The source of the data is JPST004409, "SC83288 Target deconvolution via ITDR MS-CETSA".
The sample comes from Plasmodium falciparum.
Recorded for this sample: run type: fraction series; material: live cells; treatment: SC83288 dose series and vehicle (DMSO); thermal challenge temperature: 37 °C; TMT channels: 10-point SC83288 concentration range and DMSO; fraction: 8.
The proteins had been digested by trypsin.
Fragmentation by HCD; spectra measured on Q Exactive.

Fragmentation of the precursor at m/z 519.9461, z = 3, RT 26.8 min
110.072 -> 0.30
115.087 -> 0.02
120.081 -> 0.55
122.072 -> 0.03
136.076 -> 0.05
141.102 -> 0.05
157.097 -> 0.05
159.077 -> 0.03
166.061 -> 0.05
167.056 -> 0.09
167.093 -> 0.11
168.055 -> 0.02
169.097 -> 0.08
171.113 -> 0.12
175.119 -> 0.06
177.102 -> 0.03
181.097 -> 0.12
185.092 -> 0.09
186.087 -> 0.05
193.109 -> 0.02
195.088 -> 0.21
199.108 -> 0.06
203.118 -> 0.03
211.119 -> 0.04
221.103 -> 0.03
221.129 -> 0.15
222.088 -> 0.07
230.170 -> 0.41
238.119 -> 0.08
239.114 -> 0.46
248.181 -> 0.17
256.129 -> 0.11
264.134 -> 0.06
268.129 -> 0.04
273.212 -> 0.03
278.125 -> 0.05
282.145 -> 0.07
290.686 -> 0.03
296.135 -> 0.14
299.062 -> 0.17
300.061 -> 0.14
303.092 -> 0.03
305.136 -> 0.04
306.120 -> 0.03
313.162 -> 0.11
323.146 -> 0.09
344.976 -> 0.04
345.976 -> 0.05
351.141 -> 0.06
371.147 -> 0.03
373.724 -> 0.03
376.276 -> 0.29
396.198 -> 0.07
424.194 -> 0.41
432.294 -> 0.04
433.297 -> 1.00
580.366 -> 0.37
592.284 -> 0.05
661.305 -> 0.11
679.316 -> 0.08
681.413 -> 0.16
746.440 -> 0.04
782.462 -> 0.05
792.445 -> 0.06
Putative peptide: THGQPASPTTFGK[TMT6plex]
ID confidence: firm
Other candidates: none found
Elemental formula: C66[13C]4H109N18[15N]O21
Error: +0.9 ppm
Bonds covered: 10 of 12
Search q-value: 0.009
Fragment ions: {"433.297": "y2", "120.081": "imm(F)", "239.114": "b2", "230.170": "whole tag", "424.194": "b4", "580.366": "y3", "110.072": "imm(H)", "376.276": "y1", "195.088": "HG internal", "681.413": "y4", "296.135": "b3", "171.113": "PT-CO internal", "181.097": "PT-H2O internal", "167.093": "HG-CO internal", "661.305": "b7-H2O", "256.129": "PAS internal", "185.092": "SP internal", "323.146": "HGQ internal", "169.097": "PA internal", "238.119": "PAS-H2O internal", "679.316": "b7", "396.198": "a4", "199.108": "PT internal", "592.284": "b6", "782.462": "y5", "278.125": "b3-H2O", "186.087": "GQ internal", "141.102": "PA-CO internal", "157.097": "SP-CO internal", "211.119": "a2", "290.686": "y3 2+", "221.103": "b2-H2O", "159.077": "AS internal"}